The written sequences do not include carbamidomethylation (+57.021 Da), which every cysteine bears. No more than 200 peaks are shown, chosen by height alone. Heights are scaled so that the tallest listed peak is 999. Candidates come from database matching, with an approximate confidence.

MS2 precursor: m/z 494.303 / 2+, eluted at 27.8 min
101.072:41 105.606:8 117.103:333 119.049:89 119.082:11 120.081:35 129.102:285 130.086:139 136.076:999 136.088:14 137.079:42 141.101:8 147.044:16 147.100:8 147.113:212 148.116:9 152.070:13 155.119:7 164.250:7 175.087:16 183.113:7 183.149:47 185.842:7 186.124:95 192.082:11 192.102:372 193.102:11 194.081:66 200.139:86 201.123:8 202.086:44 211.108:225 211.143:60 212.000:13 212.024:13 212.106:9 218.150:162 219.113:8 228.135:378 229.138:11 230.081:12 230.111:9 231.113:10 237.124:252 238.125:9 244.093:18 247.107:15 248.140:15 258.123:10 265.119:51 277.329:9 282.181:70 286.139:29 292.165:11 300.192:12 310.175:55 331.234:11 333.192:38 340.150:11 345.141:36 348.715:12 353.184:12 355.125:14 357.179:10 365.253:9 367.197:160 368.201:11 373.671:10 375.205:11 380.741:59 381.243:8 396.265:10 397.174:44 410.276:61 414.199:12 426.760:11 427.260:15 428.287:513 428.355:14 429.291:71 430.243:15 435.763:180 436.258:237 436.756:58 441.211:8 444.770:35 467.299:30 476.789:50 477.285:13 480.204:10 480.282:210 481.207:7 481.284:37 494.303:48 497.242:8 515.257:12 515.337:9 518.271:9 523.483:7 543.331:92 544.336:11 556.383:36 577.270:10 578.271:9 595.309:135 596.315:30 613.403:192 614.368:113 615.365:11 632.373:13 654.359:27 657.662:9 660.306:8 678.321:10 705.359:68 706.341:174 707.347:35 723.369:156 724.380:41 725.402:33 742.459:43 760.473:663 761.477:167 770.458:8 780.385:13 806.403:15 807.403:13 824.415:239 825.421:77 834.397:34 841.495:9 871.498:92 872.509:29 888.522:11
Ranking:
- VQFGKPIAK (prob. 99%)
Chemical formula: C47H78N12O11
Calculated mass: 986.5913 Da
Explained intensity: 44%
Cleavages seen: 8 of 8
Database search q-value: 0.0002
Source protein: Acyl-CoA dehydrogenase, short-chain specific (acdB, Q188I5)
Observed mass: 986.591 Da
Order taken from the database: none
Assigned peaks:
101.072	imm Q
120.081	imm F
129.102	y1-H2O
130.086	y1-NH3
147.113	y1
148.116	y1 iso1
200.139	a2
201.123	y2-NH3
211.108	b2-NH3
218.150	y2
228.135	b2
229.138	b2 iso1
282.181	PIA internal
331.234	y3
333.192	FGK internal
375.205	b3
380.741	y7(2+)
381.243	y7(2+) iso1
410.276	y4-H2O
428.287	y4
429.291	y4 iso1
430.243	FGKP internal
436.258	y8-NH3(2+)
436.756	y8-NH3(2+) iso1
444.770	y8(2+)
494.303	precursor(2+)
556.383	y5
613.403	y6
742.459	a7
760.473	y7
761.477	y7 iso1
770.458	b7
841.495	b8
871.498	y8-NH3
872.509	y8-NH3 iso1

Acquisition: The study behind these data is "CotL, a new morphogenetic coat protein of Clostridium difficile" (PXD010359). The sample was sourced from Clostridioides difficile 630. Sample details: strain: 630; material: spores; extract: total spore proteins, urea 8 M. enzyme=trypsin. Spectra were acquired by HCD fragmentation; the instrument was Q Exactive HF.